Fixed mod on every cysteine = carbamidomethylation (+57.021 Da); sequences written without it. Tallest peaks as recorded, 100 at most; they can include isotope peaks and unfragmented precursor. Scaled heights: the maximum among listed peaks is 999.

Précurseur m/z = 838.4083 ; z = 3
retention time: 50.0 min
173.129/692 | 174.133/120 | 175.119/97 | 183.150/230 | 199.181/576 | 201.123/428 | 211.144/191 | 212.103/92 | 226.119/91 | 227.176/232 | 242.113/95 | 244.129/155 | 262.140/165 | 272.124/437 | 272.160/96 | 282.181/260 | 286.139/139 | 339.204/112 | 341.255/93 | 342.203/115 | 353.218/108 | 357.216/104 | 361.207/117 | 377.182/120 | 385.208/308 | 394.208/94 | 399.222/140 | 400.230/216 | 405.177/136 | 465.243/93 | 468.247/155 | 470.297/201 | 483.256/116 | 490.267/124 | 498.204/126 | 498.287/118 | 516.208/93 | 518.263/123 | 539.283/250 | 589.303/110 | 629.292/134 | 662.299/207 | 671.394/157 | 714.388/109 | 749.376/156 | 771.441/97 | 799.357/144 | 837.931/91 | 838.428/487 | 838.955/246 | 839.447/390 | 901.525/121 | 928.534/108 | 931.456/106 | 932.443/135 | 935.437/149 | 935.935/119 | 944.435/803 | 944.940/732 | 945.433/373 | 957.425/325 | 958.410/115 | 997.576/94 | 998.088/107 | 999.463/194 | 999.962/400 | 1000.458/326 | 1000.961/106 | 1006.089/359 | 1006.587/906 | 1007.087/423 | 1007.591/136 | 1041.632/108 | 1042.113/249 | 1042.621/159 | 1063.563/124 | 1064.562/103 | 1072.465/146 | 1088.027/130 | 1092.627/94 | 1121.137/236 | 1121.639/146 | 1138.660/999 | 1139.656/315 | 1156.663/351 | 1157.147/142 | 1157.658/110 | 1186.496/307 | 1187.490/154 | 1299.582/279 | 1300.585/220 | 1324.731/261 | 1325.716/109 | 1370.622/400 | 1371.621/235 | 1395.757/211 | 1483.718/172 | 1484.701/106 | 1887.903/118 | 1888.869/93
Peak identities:
mz,ion
262.140,y2 +DK
361.207,y3 +V
662.299,y6 +GED
799.357,y7 +H
957.425,y9 +GT
1072.465,y10 +D
1186.496,y11 +N
1299.582,y12 +L
1370.622,y13 +A
1483.718,y14 +L
1887.903,y18
944.435,y18^2+
227.176,b2 +LL
342.203,b3 +D
399.222,b4 +G
498.287,b5 +V
244.129,y2-18
935.437,y18-18^2+
999.463,y19-18^2+
999.962,y19-17^2+
199.181,a2
470.297,a5
242.113,PGS internal
272.124,DGV internal
286.139,LDG internal
385.208,LDGV internal
405.177,PGSY internal
518.263,PGSYL internal
935.935,y18-18^2+ isotope
944.940,y18^2+ isotope
1000.458,y19-17^2+ isotope
1000.961,y19-17^2+ 2nd isotope
1187.490,y11 isotope
1300.585,y12 isotope
1371.621,y13 isotope
Peptide call: LLDGVQPGSYLALNDGTHGEDVDK (confidence 99%)
Chemical formula: C108H169N29O40
Error: -2.0 ppm
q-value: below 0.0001
From protein: S-adenosyl methyltransferase (FRAAL0152, Q0RUB2)
Residues: 191-214
Taxon: Frankia alni
Precursor neutral mass: 2512.203 Da
Order taken from the database: P7-Y10, G16-T17, G19-D21, D23-K24
Probable second peptide in the scan: APLAGEPLTISNIPAGR [z=2] - y1 175.119, b3 282.181, b4 353.218, y4 400.230, b6 539.283, y7 714.388, y11 1138.660, y14 1395.757

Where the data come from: Source species: Frankia alni ACN14a. Sample details: strain: ACN14a. The proteins had been digested by trypsin. The measurements were made on Q Exactive.